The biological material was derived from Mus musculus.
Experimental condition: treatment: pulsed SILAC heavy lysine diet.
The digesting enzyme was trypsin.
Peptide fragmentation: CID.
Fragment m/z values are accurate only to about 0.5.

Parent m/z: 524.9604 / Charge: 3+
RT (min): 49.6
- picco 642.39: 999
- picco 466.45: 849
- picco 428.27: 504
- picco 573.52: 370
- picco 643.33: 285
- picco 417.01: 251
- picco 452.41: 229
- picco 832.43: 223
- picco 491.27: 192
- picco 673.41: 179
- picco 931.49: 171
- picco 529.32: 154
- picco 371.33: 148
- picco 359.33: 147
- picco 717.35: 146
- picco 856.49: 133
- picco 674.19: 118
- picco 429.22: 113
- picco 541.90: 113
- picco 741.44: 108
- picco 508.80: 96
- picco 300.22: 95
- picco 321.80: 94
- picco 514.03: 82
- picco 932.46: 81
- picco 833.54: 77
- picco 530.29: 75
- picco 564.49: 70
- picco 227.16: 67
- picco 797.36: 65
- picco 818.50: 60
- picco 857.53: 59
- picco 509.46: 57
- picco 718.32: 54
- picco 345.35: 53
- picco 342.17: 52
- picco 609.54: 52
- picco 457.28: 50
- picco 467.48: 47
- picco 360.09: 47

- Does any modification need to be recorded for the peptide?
  Yes. Reportable: a heavy SILAC label on K2 and a heavy SILAC label on K15.

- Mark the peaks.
  300.22 [y2] | 428.27 [y4] | 529.32 [y5] | 642.39 [y6] | 321.80 [y6^2+] | 741.44 [y7] | 856.49 [y8] | 541.90 [y10^2+] | 491.27 [b5] | 717.35 [b7] | 832.43 [b8] | 417.01 [b8^2+] | 931.49 [b9] | 466.45 [b9^2+] | 573.52 [b11^2+] | 457.28 [b9-18^2+] | 514.03 [b10-18^2+] | 564.49 [b11-18^2+] | 359.33 [b7^2+ or b4-17] | 371.33 [y3 or y7^2+] | 429.22 [y4 isotope] | 643.33 [y6 isotope] | 718.32 [b7 isotope] | 833.54 [b8 isotope] | 857.53 [y8 isotope] | 932.46 [b9 isotope]

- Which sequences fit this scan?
  LK[Label:13C(6)]GADPEDVITGAFK[Label:13C(6)]
How sure: 99%

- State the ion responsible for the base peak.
  m/z 642.39, ion y6, the last 6 residues (ITGAFK), charge 1+.

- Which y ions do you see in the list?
  y2, y4, y5, y6, y7, y8 and y10.